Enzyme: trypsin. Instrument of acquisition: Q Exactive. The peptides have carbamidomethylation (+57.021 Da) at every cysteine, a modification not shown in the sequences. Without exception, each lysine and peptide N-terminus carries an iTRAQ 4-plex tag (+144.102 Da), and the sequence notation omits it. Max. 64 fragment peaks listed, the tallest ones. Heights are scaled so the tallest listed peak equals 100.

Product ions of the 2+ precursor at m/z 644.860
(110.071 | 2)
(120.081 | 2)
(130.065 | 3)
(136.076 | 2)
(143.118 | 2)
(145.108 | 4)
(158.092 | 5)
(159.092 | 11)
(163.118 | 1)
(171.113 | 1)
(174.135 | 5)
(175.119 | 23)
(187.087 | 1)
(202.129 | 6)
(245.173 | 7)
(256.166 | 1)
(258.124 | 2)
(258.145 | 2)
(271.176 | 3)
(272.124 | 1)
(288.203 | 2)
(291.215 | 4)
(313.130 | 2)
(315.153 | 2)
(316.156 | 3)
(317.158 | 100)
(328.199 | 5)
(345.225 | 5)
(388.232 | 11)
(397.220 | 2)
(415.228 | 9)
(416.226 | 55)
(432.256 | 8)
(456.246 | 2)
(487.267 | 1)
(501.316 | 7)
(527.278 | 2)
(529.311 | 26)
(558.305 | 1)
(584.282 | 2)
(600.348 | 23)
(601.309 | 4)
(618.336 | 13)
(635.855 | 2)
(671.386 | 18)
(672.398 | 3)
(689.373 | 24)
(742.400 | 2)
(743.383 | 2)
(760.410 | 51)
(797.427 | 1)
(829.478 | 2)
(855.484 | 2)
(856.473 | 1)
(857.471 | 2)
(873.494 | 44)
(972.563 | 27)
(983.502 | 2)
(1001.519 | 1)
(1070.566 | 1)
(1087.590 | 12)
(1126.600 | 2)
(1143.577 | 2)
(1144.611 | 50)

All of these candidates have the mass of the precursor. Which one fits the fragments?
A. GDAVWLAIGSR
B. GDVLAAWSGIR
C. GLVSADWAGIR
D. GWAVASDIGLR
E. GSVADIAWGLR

B, namely GDVLAAWSGIR. Matched b and y fragment ions: 8 for A, 18 for B, 7 for C, 7 for D and 7 for E.

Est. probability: 99%
Peaks accounted for: {"143.118": "int. GI-CO", "145.108": "intact tag", "158.092": "y1-NH3", "159.092": "imm. W", "171.113": "int. GI", "174.135": "a1", "175.119": "y1", "202.129": "b1", "256.166": "int. LAA", "258.124": "int. AW", "258.145": "int. SGI", "271.176": "y2-NH3", "288.203": "y2", "317.158": "b2", "328.199": "y3-NH3", "345.225": "y3", "388.232": "a3", "415.228": "y4-NH3", "416.226": "b3", "432.256": "y4", "501.316": "a4", "529.311": "b4", "600.348": "b5", "601.309": "y5-NH3", "618.336": "y5", "635.855": "precursor-H2O(2+)", "671.386": "b6", "689.373": "y6", "742.400": "y7-H2O", "743.383": "y7-NH3", "760.410": "y7", "855.484": "y8-H2O", "856.473": "y8-NH3", "857.471": "b7", "873.494": "y8", "972.563": "y9", "983.502": "b9-H2O", "1001.519": "b9", "1070.566": "y10-NH3", "1087.590": "y10"}